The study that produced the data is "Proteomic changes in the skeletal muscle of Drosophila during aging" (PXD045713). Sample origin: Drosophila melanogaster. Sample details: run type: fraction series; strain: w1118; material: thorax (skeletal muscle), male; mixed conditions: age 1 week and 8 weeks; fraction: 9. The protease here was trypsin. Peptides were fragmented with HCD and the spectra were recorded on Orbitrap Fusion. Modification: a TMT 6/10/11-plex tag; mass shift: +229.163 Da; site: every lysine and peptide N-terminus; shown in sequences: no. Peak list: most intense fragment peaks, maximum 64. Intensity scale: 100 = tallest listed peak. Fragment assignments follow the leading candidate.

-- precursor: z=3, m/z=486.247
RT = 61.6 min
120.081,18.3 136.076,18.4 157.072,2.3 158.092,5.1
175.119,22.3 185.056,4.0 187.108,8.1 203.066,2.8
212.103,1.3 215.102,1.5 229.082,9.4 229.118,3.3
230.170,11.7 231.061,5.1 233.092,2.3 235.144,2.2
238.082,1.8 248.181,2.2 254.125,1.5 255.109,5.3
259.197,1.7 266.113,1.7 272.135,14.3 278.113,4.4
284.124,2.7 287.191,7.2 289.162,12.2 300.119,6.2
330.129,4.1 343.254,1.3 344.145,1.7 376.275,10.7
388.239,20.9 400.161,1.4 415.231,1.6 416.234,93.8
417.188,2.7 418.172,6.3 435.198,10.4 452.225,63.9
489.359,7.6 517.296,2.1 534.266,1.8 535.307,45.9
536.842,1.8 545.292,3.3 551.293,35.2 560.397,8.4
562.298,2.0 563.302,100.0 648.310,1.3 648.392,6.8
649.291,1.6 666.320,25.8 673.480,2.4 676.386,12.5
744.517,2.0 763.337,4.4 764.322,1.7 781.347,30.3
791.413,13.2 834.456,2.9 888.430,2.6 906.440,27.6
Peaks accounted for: 175.119 = y1 +R | 289.162 = y2 +N | 452.225 = y3 +Y | 551.293 = y4 +V | 666.320 = y5 +D | 781.347 = y6 +D | 287.191 = b1 +G | 416.234 = b2 +E | 563.302 = b3 +F | 676.386 = b4 +L | 791.413 = b5 +D | 906.440 = b6 +D | 158.092 = y1-NH3 | 272.135 = y2-NH3 | 435.198 = y3-NH3 | 534.266 = y4-NH3 | 648.310 = y5-H2O | 649.291 = y5-NH3 | 763.337 = y6-H2O | 764.322 = y6-NH3 | 545.292 = b3-H2O | 888.430 = b6-H2O | 259.197 = a1 | 388.239 = a2 | 535.307 = a3 | 648.392 = a4 | 187.108 = int(DV-CO) | 203.066 = int(DD-CO) | 215.102 = int(DV) | 229.118 = int(LD) | 231.061 = int(DD) | 278.113 = int(YN) | 330.129 = int(DDV) | 344.145 = int(LDD) | 120.081 = F immonium | 136.076 = Y immonium | 230.170 = intact tag
Candidate: GEFLDDVYNR [0.99]
Mods: only the fixed ones
Theoretical neutral mass: 1455.7197 Da
Intensity explained: 87%
Bond coverage: 9 of 9
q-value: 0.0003
Species: Drosophila melanogaster
Precursor neutral mass: 1455.719 Da